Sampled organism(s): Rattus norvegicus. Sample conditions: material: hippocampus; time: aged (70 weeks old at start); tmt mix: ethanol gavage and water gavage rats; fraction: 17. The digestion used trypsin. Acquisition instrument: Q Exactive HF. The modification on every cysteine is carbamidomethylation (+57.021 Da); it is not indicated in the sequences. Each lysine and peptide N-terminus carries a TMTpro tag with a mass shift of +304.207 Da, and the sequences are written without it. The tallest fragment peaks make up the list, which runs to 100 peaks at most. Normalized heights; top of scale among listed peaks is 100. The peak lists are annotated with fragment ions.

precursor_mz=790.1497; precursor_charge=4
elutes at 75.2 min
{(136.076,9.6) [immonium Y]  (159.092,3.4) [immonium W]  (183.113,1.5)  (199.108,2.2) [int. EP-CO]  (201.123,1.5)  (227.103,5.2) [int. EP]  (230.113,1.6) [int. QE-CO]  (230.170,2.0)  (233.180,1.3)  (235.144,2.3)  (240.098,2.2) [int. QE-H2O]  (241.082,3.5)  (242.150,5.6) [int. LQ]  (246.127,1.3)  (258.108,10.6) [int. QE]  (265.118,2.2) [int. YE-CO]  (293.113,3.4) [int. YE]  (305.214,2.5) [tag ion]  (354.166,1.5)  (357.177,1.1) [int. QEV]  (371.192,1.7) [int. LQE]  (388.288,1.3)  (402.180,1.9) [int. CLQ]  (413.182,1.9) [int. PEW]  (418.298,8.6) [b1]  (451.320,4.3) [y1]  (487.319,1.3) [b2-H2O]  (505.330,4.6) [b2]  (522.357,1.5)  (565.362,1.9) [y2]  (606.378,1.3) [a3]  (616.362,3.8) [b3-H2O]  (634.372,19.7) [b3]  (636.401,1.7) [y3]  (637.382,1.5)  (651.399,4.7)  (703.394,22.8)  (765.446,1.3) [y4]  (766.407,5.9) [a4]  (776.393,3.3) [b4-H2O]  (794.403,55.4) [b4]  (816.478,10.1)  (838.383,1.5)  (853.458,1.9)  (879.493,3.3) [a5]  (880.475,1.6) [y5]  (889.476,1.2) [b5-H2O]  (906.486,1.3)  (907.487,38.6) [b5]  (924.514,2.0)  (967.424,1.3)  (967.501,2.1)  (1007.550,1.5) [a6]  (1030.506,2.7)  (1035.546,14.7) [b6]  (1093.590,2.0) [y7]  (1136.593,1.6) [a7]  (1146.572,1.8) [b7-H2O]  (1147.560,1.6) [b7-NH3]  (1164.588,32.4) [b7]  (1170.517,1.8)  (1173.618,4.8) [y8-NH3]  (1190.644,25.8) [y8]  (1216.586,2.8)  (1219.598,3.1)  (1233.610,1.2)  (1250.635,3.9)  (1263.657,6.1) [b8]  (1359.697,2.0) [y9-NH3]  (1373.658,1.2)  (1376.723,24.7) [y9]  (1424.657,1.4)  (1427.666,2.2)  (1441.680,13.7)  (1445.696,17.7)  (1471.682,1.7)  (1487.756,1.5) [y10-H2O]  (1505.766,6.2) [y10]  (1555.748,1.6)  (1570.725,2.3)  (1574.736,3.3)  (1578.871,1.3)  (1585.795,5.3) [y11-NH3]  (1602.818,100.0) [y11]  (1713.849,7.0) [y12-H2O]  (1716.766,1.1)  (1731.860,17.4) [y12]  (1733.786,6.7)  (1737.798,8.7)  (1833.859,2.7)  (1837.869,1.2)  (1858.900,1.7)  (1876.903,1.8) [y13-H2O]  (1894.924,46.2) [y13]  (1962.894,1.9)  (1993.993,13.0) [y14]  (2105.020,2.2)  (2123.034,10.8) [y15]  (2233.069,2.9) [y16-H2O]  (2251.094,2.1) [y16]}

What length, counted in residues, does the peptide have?
The peptide is 21 residues long.

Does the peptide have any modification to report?
Negative.

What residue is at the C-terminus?
K (lysine).

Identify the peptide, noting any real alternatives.
LSECLQEVYEPEWPGRDEANK
Confidence: very high, 99%

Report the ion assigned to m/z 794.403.
The ion b4 gives the peak at m/z 794.403; it corresponds to the first 4 residues (LSEC), charge 1+.